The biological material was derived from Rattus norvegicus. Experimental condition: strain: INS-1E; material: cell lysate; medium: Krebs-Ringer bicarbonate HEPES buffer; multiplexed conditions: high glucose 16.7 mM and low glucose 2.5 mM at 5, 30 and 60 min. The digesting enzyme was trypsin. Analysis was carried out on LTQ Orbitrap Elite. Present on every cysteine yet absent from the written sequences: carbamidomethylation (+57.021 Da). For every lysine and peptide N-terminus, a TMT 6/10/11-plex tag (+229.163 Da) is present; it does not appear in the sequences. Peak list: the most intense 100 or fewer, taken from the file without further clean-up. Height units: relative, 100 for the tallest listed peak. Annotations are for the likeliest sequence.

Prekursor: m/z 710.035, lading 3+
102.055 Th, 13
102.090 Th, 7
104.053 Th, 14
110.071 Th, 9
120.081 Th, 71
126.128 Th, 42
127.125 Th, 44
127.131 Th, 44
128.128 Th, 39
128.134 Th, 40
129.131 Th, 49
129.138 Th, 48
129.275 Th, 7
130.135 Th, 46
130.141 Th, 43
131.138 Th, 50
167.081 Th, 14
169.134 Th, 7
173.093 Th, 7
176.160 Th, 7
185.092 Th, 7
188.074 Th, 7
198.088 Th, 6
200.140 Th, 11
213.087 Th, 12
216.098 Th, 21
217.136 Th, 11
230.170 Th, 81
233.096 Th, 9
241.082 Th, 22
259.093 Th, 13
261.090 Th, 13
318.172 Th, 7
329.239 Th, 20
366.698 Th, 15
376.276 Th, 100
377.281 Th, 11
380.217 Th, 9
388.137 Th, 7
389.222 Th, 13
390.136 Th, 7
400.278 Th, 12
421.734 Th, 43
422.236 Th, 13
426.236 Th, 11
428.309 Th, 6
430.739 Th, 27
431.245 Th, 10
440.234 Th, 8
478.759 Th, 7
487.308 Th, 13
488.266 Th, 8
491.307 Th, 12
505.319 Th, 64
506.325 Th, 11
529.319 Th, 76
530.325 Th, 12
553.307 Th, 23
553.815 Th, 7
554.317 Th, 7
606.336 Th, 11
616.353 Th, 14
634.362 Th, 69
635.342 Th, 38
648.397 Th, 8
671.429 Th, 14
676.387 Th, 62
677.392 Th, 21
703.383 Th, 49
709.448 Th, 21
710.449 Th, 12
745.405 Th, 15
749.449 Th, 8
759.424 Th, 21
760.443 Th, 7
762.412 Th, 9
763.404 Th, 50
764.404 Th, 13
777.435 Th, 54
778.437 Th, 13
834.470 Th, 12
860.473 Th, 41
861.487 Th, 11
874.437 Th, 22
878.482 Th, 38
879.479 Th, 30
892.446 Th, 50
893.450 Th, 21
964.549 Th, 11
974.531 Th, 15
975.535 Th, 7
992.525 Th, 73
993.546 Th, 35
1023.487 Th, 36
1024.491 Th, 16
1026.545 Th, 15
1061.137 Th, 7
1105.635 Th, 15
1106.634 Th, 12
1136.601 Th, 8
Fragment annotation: y1 +K 376.276, y2 +E 505.319, y3 +E 634.362, y4 +E 763.404, y5 +E 892.446, y6 +M 1023.487, b1 +V 329.239, b2 +A 400.278, b3 +E 529.319, b4 +F 676.387, b5 +T 777.435, b6 +T 878.482, b7 +N 992.525, y2-H2O 487.308, y3-H2O 616.353, y5-H2O 874.437, b5-H2O 759.424, b6-H2O 860.473, internal TN-H2O 198.088, internal TN 216.098, internal ME-CO 233.096, internal EE-H2O 241.082, internal EE 259.093, internal ME 261.090, internal EEE 388.137, internal MEE 390.136, immonium E 102.055, immonium M 104.053, immonium F 120.081, whole tag 230.170, tag reporter 126.128, tag reporter 127.125, tag reporter 127.131, tag reporter 128.128, tag reporter 128.134, tag reporter 129.131, tag reporter 129.138, tag reporter 130.135, tag reporter 130.141, tag reporter 131.138, y1 isotope 377.281, y2 isotope 506.325, b3 isotope 530.325, b4 isotope 677.392, y4 isotope 764.404, b5 isotope 778.437, b6 isotope 879.479, y5 isotope 893.450, y6 isotope 1024.491
Likeliest peptide: VAEFTTNLMEEEEK (prob. 0.99)
Molecular formula: C87[13C]8H152N18[15N]2O32S
Calculated monoisotopic mass: 2127.0811 Da
Bonds covered: 13 of 13
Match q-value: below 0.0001
Protein: Myosin-9 (Myh9, A0A8J8XU90)
Measured neutral mass: 2127.083 Da
Residues whose order the peaks leave open: none